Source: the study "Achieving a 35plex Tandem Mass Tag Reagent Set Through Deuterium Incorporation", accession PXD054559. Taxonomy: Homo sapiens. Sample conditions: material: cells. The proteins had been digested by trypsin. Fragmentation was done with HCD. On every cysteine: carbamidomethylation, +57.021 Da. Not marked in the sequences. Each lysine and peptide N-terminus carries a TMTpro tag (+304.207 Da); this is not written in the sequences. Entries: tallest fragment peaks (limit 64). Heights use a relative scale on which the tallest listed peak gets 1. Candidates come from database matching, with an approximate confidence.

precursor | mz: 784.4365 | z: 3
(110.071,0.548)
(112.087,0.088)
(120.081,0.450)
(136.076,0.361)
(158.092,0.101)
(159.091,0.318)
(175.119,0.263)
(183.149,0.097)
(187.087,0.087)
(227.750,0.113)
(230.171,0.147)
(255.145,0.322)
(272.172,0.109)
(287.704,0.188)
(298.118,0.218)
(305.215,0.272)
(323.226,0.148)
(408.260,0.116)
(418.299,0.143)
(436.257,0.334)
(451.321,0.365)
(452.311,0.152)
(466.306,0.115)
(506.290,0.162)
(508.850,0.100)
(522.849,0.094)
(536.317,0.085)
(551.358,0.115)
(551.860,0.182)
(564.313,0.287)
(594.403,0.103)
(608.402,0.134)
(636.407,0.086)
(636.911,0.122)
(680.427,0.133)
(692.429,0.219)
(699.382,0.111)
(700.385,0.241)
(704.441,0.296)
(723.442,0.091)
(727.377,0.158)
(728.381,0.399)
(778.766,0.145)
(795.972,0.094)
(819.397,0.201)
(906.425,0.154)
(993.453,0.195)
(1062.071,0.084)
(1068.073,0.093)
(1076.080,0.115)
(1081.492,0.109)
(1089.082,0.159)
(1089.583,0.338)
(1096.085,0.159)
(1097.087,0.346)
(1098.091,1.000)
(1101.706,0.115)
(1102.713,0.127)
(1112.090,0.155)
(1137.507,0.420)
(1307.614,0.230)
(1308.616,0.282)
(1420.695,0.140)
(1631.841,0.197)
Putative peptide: IRFPILGLGSSSGTNTSSPR, 0.99
PTMs: only the fixed ones
Molecular formula: C96[13C]7H172N28[15N]2O32
Monoisotopic mass: 2350.2929 Da
Error: -2.2 ppm
Protein's organism: Homo sapiens
Precursor neutral mass: 2350.288 Da
Ion assignments:
immonium R-NH3	112.087
immonium F	120.081
y1-NH3	158.092
y1	175.119
y2-NH3	255.145
y2	272.172
b2++	287.704
tag ion	305.215
b1	418.299
b5++	466.306
b6++	522.849
b7++	551.358
b9++	636.407
b9++ 13C	636.911
b3-NH3	704.441
b11++	723.442
prec-NH3+++	778.766
y8	819.397
y9	906.425
y10	993.453
b19++	1089.082
b19++ 13C	1089.583
b7	1101.706
b7 13C	1102.713
y12	1137.507
y14	1307.614
y14 13C	1308.616
y15	1420.695